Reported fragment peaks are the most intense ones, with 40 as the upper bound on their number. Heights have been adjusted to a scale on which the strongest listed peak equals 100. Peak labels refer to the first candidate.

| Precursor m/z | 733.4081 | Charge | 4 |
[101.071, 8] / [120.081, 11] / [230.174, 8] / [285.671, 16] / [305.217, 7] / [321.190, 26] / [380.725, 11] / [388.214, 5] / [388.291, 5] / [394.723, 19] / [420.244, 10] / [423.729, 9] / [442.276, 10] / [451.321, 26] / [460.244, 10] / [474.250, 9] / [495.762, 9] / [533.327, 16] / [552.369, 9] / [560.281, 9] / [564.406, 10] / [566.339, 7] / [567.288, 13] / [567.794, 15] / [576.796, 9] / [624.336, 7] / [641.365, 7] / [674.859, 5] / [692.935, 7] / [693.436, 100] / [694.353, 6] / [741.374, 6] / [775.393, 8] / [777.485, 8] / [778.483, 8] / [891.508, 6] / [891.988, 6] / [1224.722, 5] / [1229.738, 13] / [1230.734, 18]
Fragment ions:
- y1, 451.321
- b3²⁺, 321.190
- b4²⁺, 394.723
- b2²⁺, 285.671
- Imm-F, 120.081
- b1, 442.276
- b5²⁺, 460.244
- b7²⁺, 560.281
- b6²⁺, 495.762
- Imm-Q, 101.071
- tag ion, 305.217
- b3-NH3, 624.336
- b3, 641.365
- y2, 566.339
Proposed sequence: [TMTpro]-HQAFMAELASNK[TMTpro]EWLDK[TMTpro] (0.99)
Elemental formula: C114[13C]21H211N27[15N]6O36S
Bonds covered: 9 of 16
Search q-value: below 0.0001
Species: Mus musculus
Precursor neutral mass: 2929.603 Da

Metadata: Sample from Mus musculus. Conditions of this sample: material: medial prefrontal cortex. Protease for the digest: trypsin. Measurements were performed with Orbitrap Fusion Lumos as the instrument.